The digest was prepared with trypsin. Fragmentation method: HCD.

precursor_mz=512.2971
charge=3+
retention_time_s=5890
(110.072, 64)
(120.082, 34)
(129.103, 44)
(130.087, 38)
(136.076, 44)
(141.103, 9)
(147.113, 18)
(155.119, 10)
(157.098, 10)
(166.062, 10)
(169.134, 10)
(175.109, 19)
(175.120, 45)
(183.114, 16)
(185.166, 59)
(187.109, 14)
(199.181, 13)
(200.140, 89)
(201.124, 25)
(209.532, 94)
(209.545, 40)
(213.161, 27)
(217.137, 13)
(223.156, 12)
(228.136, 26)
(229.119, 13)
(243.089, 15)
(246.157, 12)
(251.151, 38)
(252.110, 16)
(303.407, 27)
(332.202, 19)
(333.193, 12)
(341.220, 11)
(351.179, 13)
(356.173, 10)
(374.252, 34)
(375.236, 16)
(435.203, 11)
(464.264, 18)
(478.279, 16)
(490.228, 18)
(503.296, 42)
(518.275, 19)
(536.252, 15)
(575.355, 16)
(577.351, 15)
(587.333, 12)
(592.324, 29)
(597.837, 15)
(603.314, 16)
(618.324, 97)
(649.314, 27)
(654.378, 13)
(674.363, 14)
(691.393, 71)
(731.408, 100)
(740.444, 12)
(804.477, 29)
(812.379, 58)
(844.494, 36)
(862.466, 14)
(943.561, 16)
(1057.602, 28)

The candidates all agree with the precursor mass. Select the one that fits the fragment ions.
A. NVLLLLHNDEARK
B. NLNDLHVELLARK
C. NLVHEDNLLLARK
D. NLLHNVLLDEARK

Result: D, NLLHNVLLDEARK.

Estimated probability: 0.99
Ions assigned: y1 (147.11), y3 (374.25), y4 (503.30), y5 (618.32), y6 (731.41), y7 (844.49), y8 (943.56), y9 (1057.60), y10^2 (597.84), y11^2 (654.38), b2 (228.14), b3 (341.22), b4 (478.28), b5 (592.32), b6 (691.39), b7 (804.48), y1-H2O (129.10), y1-NH3 (130.09), b6-NH3 (674.36), a2 (200.14), internal VL-CO (185.17), internal LD-CO (201.12), internal VL (213.16), internal LH-CO (223.16), internal LD (229.12), internal LH (251.15), internal HN (252.11), internal HNV (351.18), internal LHNV (464.26), H immonium (110.07)